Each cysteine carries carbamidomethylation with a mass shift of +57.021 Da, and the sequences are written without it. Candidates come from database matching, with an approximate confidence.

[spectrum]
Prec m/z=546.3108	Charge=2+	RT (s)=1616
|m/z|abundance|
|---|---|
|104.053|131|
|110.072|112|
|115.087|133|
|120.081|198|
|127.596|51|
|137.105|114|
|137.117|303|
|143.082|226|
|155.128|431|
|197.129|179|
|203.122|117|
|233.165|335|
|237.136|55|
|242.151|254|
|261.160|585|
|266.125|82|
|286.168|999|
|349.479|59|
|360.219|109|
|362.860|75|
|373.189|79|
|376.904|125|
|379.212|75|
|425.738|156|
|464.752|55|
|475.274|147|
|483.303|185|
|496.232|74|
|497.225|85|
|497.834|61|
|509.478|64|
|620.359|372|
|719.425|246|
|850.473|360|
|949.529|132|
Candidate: AAVMVHQLSK[+8.0142]
How sure: firm
PTMs: a heavy SILAC label on K10
Monoisotopic mass: 1090.6048 Da
Precursor mass error: +2.0 ppm
Intensity explained: 54%
Cleavages seen: 7 of 9
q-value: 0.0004
From protein: Catenin beta-1 (CTNNB1, P35222)
Protein positions: 171-180
Measured neutral mass: 1090.607 Da
Fragment ions:
104.053	Imm-M
110.072	Imm-H
115.087	a2
137.117	y1-H2O
143.082	b2
155.128	y1
237.136	VH internal
242.151	b3
266.125	HQ internal
360.219	y6²⁺
373.189	b4
379.212	HQL internal
425.738	b8²⁺
475.274	y8²⁺
483.303	y4
496.232	MVHQ internal
620.359	y5
719.425	y6
850.473	b8
949.529	y8

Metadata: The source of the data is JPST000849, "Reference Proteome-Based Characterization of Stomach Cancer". The sample was sourced from Homo sapiens. Sample conditions: strain: MKN-45; material: cells; health: stomach cancer; fraction: fraction 7. Proteins were cut into peptides with trypsin. Data were collected with HCD fragmentation on Q Exactive.